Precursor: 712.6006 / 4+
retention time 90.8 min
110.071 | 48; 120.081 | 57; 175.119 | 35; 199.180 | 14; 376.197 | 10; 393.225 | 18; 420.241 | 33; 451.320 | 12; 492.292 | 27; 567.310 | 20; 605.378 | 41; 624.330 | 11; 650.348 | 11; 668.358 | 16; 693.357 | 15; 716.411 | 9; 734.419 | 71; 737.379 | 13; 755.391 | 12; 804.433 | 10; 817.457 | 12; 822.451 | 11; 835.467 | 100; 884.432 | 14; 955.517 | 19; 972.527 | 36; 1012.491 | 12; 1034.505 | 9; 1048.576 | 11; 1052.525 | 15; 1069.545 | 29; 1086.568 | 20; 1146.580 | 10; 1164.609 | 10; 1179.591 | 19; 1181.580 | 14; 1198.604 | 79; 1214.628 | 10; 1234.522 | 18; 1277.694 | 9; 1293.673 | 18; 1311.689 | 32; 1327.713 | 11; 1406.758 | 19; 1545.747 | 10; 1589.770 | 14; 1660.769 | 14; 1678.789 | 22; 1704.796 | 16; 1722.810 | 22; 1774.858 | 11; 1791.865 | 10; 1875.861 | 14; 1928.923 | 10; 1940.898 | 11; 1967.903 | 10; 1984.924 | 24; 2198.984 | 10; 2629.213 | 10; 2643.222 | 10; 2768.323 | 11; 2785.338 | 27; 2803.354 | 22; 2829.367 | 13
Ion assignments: y1 = 175.119, y3 = 393.225, y4 = 492.292, y5 = 605.378, y6 = 734.419, y7 = 835.467, y8 = 972.527, y9 = 1086.568, y10 = 1214.628, y11 = 1327.713, y14 = 1722.810, b1 = 420.241, b2 = 567.310, b3 = 668.358, b4 = 755.391, b5 = 884.432, b6 = 1012.491, b13 = 1875.861, y3-NH3 = 376.197, y6-H2O = 716.411, y7-H2O = 817.457, y9-NH3 = 1069.545, y14-H2O = 1704.796, b3-H2O = 650.348, b4-H2O = 737.379, H immonium = 110.071, F immonium = 120.081
Likeliest peptide: (tmtpro)-DFTSEQIDEILQNHTEIVFAR with a calcium ion in place of two protons (+37.947 Da) (unlocalised) (90%)
Source protein: Sodium/potassium-transporting ATPase subunit alpha-3 (Atp1a3, P06687)

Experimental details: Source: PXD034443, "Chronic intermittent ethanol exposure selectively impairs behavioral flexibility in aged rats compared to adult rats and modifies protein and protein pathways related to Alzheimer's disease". The sample comes from Rattus norvegicus. Recorded for this sample: material: hippocampus; time: aged (70 weeks old at start); tmt mix: ethanol gavage and water gavage rats; fraction: 21. Proteolytic enzyme: trypsin. Instrument used: Q Exactive HF.